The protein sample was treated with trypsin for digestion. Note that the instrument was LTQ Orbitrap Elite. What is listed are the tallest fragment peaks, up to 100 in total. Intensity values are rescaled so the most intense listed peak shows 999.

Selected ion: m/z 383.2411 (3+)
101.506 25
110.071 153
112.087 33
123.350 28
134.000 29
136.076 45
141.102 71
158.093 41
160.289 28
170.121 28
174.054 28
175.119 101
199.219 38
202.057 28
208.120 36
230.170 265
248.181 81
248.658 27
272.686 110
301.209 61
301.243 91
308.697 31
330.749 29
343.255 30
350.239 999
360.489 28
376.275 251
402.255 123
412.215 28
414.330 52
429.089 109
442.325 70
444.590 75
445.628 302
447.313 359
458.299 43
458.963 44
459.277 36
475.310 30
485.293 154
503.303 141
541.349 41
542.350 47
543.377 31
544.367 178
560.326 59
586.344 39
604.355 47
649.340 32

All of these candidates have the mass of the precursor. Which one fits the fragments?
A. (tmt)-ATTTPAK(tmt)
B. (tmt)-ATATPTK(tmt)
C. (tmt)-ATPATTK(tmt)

Candidate A.

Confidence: confident
Peak labels:
- whole tag, 230.170
- y(3)^2+, 272.686
- b(1), 301.209
- y(1), 376.275
- b(2), 402.255
- y(2), 447.313
- a(3), 475.310
- b(3)-H2O, 485.293
- b(3), 503.303
- y(3), 544.367
- b(4)-H2O, 586.344
- b(4), 604.355